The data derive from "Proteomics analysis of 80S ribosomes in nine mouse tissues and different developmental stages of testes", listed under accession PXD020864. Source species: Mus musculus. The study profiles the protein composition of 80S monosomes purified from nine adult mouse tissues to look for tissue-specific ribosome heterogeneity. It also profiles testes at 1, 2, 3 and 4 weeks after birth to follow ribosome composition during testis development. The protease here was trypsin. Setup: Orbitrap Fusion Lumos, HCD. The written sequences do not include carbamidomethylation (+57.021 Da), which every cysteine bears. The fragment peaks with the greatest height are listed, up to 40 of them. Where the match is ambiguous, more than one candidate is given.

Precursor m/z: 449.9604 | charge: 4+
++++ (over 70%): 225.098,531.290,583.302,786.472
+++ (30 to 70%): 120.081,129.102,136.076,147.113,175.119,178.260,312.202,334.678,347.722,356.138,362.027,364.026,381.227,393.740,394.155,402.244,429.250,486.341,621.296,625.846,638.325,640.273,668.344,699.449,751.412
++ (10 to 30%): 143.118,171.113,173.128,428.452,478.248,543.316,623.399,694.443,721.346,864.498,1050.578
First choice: SHMPYTN[Ammonia-loss]AMIHEVQR, very low, 35%; else none of these, medium, 65%
Neutral mass: 1795.812 Da
Fragment matches:
- 136.076: imm Y
- 175.119: y1
- 225.098: b2
- 334.678: y5^2
- 356.138: b3
- 402.244: y3
- 531.290: y4
- 668.344: y5
- 721.346: y12^2